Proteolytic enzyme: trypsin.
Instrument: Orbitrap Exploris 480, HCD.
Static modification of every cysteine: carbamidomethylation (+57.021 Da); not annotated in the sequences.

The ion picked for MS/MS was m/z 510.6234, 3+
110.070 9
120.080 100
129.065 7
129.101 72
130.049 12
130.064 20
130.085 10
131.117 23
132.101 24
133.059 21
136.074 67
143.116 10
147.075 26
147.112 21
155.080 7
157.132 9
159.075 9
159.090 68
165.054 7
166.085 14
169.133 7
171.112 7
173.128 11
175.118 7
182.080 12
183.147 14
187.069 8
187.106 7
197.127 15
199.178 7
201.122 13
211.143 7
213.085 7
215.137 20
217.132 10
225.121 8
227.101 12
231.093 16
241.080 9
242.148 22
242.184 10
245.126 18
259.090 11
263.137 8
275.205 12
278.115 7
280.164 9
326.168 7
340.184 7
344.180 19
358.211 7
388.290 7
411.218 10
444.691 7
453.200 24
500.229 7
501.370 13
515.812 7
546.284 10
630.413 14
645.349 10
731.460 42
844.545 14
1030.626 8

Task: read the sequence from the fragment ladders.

The precursor appears at m/z 510.6234 with charge 3+; its neutral mass is 1528.848 Da.

The y-ion series, read from the C-terminus, with a start of 19.018 (water plus a proton):
y1 147.112: +128.094 = K
y2 275.205: +128.093 = K
y3 388.290: +113.085 = L/I
y4 501.370: +113.080 = L/I
y5 630.413: +129.043 = E
y6 731.460: +101.047 = T
y7 844.545: +113.085 = L/I
y8 1030.626: +186.081 = W
The whole peptide (MH+) lies 499.23 above the last y ion, matching residues left unassigned

b ions in order from the N-terminus, measured from a proton (1.007):
b2 242.148: +241.141 = a gap that fits L/I + Q (order open)
b4 500.229: +258.081 = possibly E + E

So far the sequence reads {241.141}{258.081}WLTELLKK, with masses in place of the unread parts. Leu and Ile weigh the same, so both are written L.

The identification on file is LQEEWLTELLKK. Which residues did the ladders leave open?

LQ weighs 241.143, for the gap of 241.141.
EE weighs 258.085, for the gap of 258.081.
Its calculated mass is 1528.850 Da, and the precursor gives 1528.848.

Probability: 99%
Assignments: 147.112 (y1); 275.205 (y2); 388.290 (y3); 501.370 (y4); 630.413 (y5); 731.460 (y6); 844.545 (y7); 1030.626 (y8); 515.812 (y8++); 242.148 (b2); 500.229 (b4); 129.101 (y1-H2O); 130.085 (y1-NH3); 225.121 (b2-NH3); 326.168 (int LTE-H2O); 344.180 (int LTE); 159.090 (W immonium)